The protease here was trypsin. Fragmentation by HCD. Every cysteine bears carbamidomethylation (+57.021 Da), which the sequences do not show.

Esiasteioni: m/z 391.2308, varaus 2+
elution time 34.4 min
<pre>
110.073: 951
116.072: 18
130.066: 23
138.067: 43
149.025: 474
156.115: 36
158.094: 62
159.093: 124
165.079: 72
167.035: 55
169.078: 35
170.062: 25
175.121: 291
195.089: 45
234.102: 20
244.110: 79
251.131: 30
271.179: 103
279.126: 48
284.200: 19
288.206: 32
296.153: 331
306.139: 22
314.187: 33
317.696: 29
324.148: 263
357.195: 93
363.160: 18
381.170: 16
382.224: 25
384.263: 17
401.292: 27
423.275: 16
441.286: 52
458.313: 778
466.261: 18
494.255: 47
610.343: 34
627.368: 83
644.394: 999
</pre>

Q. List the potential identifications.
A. HWGLIR, 99%

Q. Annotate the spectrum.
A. 110.07 = imm(H); 158.09 = y1-NH3; 159.09 = imm(W); 175.12 = y1; 244.11 = internal WG; 271.18 = y2-NH3; 284.20 = internal GLI; 288.21 = y2; 296.15 = a2; 306.14 = b2-H2O; 314.19 = y5-NH3(2+); 324.15 = b2; 357.20 = internal WGL; 363.16 = b3-H2O; 381.17 = b3; 382.22 = p-H2O(2+); 384.26 = y3-NH3; 401.29 = y3; 441.29 = y4-NH3; 458.31 = y4; 466.26 = a4; 494.26 = b4; 627.37 = y5-NH3; 644.39 = y5

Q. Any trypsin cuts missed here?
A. Missed cleavages: none.

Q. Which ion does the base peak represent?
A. Peak at m/z 644.394, assigned y5: the last 5 residues (WGLIR), charge 1+.